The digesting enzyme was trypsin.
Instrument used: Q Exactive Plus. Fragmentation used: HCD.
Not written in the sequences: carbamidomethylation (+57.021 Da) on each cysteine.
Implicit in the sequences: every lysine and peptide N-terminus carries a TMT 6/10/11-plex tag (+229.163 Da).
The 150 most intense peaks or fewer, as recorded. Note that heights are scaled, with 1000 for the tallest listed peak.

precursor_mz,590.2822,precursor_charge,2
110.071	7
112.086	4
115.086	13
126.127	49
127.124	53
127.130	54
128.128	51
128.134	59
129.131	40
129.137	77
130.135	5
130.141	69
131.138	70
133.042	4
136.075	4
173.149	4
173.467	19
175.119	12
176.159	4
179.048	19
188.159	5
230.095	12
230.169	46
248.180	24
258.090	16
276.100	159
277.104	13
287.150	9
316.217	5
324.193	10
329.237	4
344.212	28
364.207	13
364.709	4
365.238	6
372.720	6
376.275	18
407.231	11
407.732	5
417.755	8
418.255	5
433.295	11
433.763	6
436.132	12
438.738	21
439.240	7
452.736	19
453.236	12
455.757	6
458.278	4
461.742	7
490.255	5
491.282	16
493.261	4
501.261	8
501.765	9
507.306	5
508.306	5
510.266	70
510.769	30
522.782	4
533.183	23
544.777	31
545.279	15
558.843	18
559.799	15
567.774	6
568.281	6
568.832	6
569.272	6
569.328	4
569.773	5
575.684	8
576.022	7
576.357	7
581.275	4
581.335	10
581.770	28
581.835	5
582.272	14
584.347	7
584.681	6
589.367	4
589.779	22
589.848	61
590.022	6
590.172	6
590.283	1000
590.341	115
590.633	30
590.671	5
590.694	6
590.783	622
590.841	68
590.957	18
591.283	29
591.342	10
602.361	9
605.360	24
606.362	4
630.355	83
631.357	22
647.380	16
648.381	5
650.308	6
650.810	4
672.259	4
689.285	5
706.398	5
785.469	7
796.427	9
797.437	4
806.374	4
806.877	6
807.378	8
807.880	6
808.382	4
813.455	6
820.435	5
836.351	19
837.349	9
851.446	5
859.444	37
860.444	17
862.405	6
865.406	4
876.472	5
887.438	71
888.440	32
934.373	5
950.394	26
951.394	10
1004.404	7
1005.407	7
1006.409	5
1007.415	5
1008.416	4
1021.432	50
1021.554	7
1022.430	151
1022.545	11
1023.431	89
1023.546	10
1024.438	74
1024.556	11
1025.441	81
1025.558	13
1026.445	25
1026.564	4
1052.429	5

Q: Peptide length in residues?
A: 7 residues.

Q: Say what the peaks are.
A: y1 +C at 179.048, y2 +P at 276.100, y3 +C at 436.132, y4 +P at 533.183, y5 +R at 689.285, y6 +F at 836.351, b1 +N at 344.212, b2 +F at 491.282, b3 +R at 647.380, b4++ +P at 372.720, b5++ +C at 452.736, b6++ +P at 501.261, y2-H2O at 258.090, y5-NH3 at 672.259, b3-NH3 at 630.355, b4-NH3++ at 364.207, b5-NH3 at 887.438, a1 at 316.217, precursor-H2O++ at 581.275, precursor-NH3++ at 581.770, precursor++ at 590.283, imm(R-NH3) at 112.086, imm(C(cam)) at 133.042, cleaved tag at 230.169, tag reporter at 126.127, tag reporter at 127.124, tag reporter at 127.130, tag reporter at 128.128, tag reporter at 128.134, tag reporter at 129.131, tag reporter at 129.137, tag reporter at 130.135, tag reporter at 130.141, tag reporter at 131.138, y2 13C at 277.104, b4-NH3++ 13C at 364.709, b5++ 13C at 453.236, b6++ 13C at 501.765, precursor-NH3++ 13C at 582.272, b3-NH3 13C at 631.357, b3 13C at 648.381, y6 13C at 837.349, b5-NH3 13C at 888.440

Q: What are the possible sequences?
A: NFRPCPC
How sure: 0.98

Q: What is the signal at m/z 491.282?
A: m/z 491.282: b2, the first 2 residues (NF), charge 1+.